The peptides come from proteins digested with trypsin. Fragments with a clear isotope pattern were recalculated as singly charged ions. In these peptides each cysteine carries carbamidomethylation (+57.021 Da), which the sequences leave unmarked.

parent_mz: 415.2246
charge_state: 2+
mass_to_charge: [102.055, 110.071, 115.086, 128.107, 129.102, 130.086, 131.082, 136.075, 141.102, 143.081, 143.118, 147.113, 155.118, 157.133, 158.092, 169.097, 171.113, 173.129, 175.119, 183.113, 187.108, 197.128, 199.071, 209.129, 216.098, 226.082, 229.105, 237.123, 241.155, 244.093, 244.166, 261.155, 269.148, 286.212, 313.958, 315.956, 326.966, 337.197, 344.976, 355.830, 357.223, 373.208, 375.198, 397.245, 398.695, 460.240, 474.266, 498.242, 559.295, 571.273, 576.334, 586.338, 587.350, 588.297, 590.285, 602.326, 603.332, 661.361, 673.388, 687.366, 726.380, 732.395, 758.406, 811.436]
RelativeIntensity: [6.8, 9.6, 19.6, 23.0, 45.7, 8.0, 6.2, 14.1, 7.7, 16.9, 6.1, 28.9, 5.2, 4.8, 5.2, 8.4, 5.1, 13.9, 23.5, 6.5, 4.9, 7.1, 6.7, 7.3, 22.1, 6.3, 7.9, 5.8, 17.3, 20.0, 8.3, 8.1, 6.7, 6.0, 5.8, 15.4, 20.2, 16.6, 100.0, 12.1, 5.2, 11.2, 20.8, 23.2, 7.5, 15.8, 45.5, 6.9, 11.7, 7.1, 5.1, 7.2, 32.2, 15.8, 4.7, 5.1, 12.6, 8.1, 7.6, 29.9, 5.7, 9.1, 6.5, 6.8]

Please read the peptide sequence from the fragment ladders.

Precursor at m/z 415.2246 and 2+, hence neutral mass 828.435 Da.

y series from the C-terminal end, starting value H2O + H+ (19.018):
y1 147.113: +128.095 = K
y3 373.208: +226.095 = a gap, perhaps E + P
y4 460.240: +87.032 = S
y5 588.297: +128.057 = Q
y6 687.366: +99.069 = V
y7 758.406: +71.040 = A
Delta mass, final y ion to intact peptide (MH+): 71.04 = A

These steps get as far as AAVQS[gap 226.095]K, leaving the gaps open.

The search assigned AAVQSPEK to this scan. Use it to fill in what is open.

The gap of 226.095 is PE, calculated 226.095.
The whole peptide comes to 828.434 Da, against 828.435 measured.

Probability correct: 0.99
Assigned peaks: 129.102 is y1-H2O, 687.366 is y6, 147.113 is y1, 115.086 is a2, 143.081 is b2, 460.240 is y4, 588.297 is y5, 373.208 is y3, 130.086 is y1-NH3, 571.273 is y5-NH3, 102.055 is imm(E), 758.406 is y7